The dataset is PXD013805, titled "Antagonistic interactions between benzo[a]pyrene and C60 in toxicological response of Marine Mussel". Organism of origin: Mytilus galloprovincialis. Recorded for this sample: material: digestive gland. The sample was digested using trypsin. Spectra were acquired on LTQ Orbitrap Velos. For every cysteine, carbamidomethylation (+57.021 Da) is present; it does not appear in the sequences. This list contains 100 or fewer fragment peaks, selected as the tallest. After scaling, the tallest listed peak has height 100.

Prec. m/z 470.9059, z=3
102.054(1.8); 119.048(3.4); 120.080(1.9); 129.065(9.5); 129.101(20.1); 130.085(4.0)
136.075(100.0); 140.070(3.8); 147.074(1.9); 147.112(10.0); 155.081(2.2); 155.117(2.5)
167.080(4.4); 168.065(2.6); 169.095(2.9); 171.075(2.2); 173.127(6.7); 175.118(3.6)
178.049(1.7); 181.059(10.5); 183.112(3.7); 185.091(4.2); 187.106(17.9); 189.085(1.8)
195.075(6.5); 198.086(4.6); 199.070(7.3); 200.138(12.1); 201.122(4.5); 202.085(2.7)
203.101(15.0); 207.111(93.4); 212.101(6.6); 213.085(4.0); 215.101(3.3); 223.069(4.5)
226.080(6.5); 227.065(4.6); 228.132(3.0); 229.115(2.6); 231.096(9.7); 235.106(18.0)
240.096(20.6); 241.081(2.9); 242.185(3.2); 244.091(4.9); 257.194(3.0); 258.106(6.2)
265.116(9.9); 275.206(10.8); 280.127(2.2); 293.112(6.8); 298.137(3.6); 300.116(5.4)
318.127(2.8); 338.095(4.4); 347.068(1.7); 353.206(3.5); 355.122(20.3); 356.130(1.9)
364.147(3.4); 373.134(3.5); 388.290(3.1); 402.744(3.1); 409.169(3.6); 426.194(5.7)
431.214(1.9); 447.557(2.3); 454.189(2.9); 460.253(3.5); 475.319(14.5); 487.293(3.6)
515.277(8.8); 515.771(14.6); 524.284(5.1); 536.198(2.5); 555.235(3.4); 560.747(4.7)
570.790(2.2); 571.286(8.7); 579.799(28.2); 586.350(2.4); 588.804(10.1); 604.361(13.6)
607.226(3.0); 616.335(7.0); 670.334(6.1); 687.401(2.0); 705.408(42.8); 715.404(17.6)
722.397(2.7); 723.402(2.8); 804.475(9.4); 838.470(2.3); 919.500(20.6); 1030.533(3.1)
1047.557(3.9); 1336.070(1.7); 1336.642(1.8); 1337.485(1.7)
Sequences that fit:
1. AYEQDVTESLKK, probability 0.99
Molecular formula: C61H99N15O23 | Calculated monoisotopic mass: 1409.7038 Da | Share of listed intensity explained: 74% | Bond coverage: 11 of 11 | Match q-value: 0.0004 | Measured neutral mass: 1409.696 Da
Ions assigned: [(102.05, "imm(E)"), (129.10, "y_1-H2O"), (130.09, "y_1-NH3"), (136.08, "imm(Y)"), (147.11, "y_1"), (173.13, "int VT-CO"), (183.11, "int VT-H2O"), (187.11, "int DV-CO"), (201.12, "int VT"), (203.10, "int TE-CO"), (207.11, "a_2"), (213.09, "int TE-H2O"), (215.10, "int DV"), (231.10, "int TE"), (235.11, "b_2"), (240.10, "int EQ-H2O"), (242.19, "int LK"), (244.09, "int QD"), (257.19, "y_2-H2O"), (258.11, "int EQ"), (265.12, "int YE-CO"), (275.21, "y_2"), (293.11, "int YE"), (300.12, "int TES-H2O"), (318.13, "int TES"), (353.21, "y_6^2"), (355.12, "int EQD-H2O"), (364.15, "b_3"), (373.13, "int EQD"), (388.29, "y_3"), (402.74, "y_7^2"), (460.25, "y_8^2"), (475.32, "y_4"), (515.28, "y_9-H2O^2"), (515.77, "y_9-NH3^2"), (524.28, "y_9^2"), (536.20, "int YEQD"), (579.80, "y_10-H2O^2"), (586.35, "y_5-H2O"), (588.80, "y_10^2"), (604.36, "y_5"), (607.23, "b_5"), (670.33, "y_11^2"), (687.40, "y_6-H2O"), (705.41, "y_6"), (804.48, "y_7"), (919.50, "y_8"), (1030.53, "y_9-NH3"), (1047.56, "y_9")]